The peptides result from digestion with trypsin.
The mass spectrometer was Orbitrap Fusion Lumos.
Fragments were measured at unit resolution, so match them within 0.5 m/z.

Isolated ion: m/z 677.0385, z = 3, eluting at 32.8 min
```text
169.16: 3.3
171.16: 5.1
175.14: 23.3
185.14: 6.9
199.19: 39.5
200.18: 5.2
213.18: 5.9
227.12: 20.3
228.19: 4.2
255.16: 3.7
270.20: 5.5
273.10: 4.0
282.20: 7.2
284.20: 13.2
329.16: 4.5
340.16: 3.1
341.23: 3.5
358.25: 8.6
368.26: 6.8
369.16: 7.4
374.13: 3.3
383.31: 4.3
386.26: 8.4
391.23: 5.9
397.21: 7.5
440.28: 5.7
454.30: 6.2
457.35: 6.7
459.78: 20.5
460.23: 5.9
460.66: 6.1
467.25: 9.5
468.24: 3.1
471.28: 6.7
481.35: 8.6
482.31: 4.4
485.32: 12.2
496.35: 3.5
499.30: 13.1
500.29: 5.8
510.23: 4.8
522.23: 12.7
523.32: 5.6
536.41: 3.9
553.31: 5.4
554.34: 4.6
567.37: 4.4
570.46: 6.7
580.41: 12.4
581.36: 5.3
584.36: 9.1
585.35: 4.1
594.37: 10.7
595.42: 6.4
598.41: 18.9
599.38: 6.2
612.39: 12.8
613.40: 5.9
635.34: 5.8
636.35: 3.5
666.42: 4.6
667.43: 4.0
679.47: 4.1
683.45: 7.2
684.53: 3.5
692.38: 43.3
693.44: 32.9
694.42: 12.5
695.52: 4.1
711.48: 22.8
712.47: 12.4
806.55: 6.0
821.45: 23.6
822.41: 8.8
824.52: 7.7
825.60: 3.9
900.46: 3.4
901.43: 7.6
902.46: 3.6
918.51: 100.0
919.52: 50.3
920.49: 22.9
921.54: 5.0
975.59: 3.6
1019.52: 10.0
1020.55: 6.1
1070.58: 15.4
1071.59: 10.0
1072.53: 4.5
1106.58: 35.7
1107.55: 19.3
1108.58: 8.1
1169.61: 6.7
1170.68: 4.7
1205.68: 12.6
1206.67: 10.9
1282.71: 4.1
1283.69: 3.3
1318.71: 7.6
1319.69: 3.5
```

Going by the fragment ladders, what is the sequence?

A neutral mass of 2028.094 Da follows from the precursor at m/z 677.0385 with charge 3+.

Starting from water plus a proton (19.018), the y series reads from the C-terminus:
y1 175.14: +156.12 = R
y3 391.23: +216.09 = possibly D + T, or E + S (order not shown)
y4 522.23: +131.00 = M
y5 635.34: +113.11 = L/I
y6 692.38: +57.04 = G
y7 821.45: +129.07 = E
y8 918.51: +97.06 = P
y9 1019.52: +101.01 = T
y10 1106.58: +87.06 = S
y11 1205.68: +99.10 = V
y12 1318.71: +113.03 = L/I
From the end of the y ladder to the whole peptide (MH+): 710.39 = a gap (residues unknown)

Take a proton (1.007) as the start and read the b series from the N-terminus:
b2 227.12: +226.11 = possibly E + P, or L/I + L/I (order not shown)
b3 284.20: +57.08 = G
b4 341.23: +57.03 = G
b6 499.30: +158.07 = possibly A + S, or G + T (order not shown)
b7 612.39: +113.09 = L/I
b8 711.48: +99.09 = V
b9 824.52: +113.04 = L/I

Combined: <gap 226.11>GG<gap 158.07>LVLVSTPEGLM<gap 216.09>R. These steps give only the mass of each gap. Read L as L or I.

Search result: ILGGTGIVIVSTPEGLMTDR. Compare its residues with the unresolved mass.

- IL: calculated 226.168, observed 226.11
- TG: calculated 158.069, observed 158.07
- TD: calculated 216.075, observed 216.09
Peptide mass: 2028.093 Da (calculated).

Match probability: 0.99
Peaks accounted for:
- y8, 918.51
- y8 iso1, 919.52
- y6, 692.38
- a2, 199.19
- y10, 1106.58
- y7, 821.45
- y1, 175.14
- b8, 711.48
- y8++, 459.78
- b2, 227.12
- y10 iso1, 1107.55
- b3, 284.20
- b6, 499.30
- b7, 612.39
- y4, 522.23
- y11, 1205.68
- b8 iso1, 712.47
- y11 iso1, 1206.67
- b7-H2O or y11-H2O++, 594.37
- y9, 1019.52
- a7, 584.36
- y7 iso1, 822.41
- b6-H2O, 481.35
- b9, 824.52
- y8-NH3, 901.43
- y12, 1318.71
- y9 iso1, 1020.55
- b9-H2O, 806.55
- b7 iso1, 613.40
- y3, 391.23
- b6 iso1, 500.29
- y5, 635.34
- y4 iso1, 523.32
- y2-NH3, 273.10
- b9 iso1, 825.60
- y8-NH3 iso1, 902.46
- b4, 341.23
- y12 iso1, 1319.69
- y8-H2O, 900.46